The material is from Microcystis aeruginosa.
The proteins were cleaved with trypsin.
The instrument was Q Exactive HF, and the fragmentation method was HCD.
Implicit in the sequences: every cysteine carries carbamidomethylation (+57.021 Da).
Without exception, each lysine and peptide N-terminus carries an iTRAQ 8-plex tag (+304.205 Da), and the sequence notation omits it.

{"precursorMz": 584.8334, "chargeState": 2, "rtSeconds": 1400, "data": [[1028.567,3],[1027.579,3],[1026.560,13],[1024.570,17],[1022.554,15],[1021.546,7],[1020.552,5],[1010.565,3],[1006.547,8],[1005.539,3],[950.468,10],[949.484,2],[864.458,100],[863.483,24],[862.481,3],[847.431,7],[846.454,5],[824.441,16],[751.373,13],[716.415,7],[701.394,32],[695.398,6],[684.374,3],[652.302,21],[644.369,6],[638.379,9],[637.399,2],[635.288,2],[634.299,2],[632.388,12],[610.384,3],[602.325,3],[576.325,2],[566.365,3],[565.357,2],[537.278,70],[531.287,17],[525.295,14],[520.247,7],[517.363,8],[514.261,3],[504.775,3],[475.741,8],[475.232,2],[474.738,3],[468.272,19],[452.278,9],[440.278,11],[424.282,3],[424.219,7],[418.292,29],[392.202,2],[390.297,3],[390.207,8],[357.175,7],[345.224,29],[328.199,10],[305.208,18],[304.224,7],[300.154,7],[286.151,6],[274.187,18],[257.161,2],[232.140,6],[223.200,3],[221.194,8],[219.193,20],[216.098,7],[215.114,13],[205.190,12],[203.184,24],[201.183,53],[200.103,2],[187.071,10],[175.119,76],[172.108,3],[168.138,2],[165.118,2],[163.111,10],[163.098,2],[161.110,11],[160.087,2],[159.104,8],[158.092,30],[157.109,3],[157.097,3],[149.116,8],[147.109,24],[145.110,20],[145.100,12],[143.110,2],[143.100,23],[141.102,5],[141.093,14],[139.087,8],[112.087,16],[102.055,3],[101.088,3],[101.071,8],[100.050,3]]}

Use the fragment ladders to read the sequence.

Given a precursor m/z of 584.8334 and a charge of 2+, the neutral mass equals 1167.652 Da.

The y ladder begins at 19.018 (water plus a proton) and is read from the C-terminus:
y1 175.119: +156.101 = R
y2 232.140: +57.021 = G
y3 345.224: +113.084 = L/I
y(n) 531.287: +186.063 = possibly W, or A + D, or E + G
y(n) 644.369: +113.082 = L/I
y(n) 701.394: +57.025 = G
The whole peptide (MH+) lies 467.27 above the last y ion, matching Y with the terminal +304.21

The b series goes from the N-terminus, and its starting value is a proton (1.007):
b1 468.272: +467.265 = Y with the terminal +304.21
b2 525.295: +57.023 = G
b3 638.379: +113.084 = L/I
b4 695.398: +57.019 = G
b5 824.441: +129.043 = E
How far from the last b ion to MH+ minus water? 326.21 = a stretch that the mass alone does not identify

With a calculated mass of 1167.655 Da, YGIGELGR is the matched peptide. Note that the steps do not separate L from I.

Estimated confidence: 99%
Assignments:
175.119  y1
701.394  y7
158.092  y1-17
345.224  y3
468.272  b1
531.287  y5
112.087  immonium R-17
824.441  b5
525.295  b2
215.114  y2-17
440.278  a1
328.199  y3-17
638.379  b3
357.175  internal-GIGE
300.154  internal-IGE
232.140  y2
695.398  b4
644.369  y6
684.374  y7-17
514.261  y5-17
157.109  y1-18
610.384  a3
102.055  immonium E
576.325  parent-17^2